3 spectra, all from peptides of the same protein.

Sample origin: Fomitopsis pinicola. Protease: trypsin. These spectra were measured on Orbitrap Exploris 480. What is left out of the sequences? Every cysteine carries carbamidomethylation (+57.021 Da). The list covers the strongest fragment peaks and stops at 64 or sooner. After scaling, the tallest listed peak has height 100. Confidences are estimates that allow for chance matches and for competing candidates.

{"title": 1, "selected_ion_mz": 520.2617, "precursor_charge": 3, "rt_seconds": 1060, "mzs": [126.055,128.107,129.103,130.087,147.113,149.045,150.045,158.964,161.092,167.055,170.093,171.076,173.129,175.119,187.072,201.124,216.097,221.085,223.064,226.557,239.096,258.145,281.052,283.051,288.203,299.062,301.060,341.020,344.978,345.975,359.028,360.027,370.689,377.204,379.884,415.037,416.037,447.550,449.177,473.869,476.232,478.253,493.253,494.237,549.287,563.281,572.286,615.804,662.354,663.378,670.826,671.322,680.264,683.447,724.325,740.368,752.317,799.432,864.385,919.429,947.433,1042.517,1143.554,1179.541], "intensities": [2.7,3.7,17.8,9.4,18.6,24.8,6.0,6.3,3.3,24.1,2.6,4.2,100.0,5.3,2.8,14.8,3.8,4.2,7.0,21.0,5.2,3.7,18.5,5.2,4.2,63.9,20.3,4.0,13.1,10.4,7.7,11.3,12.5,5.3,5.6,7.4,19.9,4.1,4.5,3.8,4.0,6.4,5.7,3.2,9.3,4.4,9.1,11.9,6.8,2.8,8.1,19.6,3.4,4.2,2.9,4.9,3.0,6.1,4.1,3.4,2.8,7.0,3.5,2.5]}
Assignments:
ion	m/z
y1	147.113
y3	377.204
y4	478.253
y5	549.287
y7	799.432
y9++	493.253
y10	1042.517
y11++	572.286
y12++	615.804
b2	201.124
y1-H2O	129.103
y1-NH3	130.087
y2-H2O	258.145
y11-H2O++	563.281
y13-H2O++	670.826
y13-NH3++	671.322
a2	173.129
internal TGG	216.097
Best hit: SLQSTGGEHLATTEK (near certain, 99%)

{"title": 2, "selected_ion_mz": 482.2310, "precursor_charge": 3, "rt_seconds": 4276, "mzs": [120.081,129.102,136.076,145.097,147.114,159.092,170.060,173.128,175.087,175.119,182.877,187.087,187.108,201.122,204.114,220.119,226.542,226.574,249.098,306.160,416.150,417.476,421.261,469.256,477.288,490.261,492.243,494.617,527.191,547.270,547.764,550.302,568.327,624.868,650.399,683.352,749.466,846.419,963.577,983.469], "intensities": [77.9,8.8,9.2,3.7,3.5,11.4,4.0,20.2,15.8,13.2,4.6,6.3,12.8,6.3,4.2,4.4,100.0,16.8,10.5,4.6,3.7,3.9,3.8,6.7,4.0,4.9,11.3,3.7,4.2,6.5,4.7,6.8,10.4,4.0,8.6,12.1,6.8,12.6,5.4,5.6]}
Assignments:
ion	m/z
y1	175.119
y3	469.256
y4	568.327
y5	683.352
y6	846.419
y7	983.469
y7++	492.243
y8-H2O++	547.270
y8-NH3++	547.764
a2	306.160
imm(F)	120.081
imm(Y)	136.076
imm(W)	159.092
Best hit: FWQHYDVFFR (near certain, 98%)

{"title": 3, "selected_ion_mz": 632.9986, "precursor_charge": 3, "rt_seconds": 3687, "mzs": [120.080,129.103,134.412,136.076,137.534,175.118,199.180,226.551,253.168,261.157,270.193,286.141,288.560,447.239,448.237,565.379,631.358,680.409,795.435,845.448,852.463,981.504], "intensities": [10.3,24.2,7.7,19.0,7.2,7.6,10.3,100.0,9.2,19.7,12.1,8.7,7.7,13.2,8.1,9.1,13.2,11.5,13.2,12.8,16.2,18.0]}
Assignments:
ion	m/z
y2	261.157
y3	447.239
y5	631.358
y7	845.448
b2	270.193
b5	565.379
b6	680.409
b7	795.435
b8	852.463
b9	981.504
y1-H2O	129.103
b2-NH3	253.168
b3-H2O++	175.118
internal ADV	286.141
Best hit: LRPVVDDGEADVALWNK (near certain, 99%)

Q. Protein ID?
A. Sugar phosphate phosphatase (FOMPIDRAFT_1116265, S8EET3, Fomitopsis schrenkii).

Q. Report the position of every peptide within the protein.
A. LRPVVDDGEADVALWNK (103-119), FWQHYDVFFR (155-164), SLQSTGGEHLATTEK (235-249).

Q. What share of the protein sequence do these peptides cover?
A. The sequence coverage is 42 of 491 residues, equal to 9%.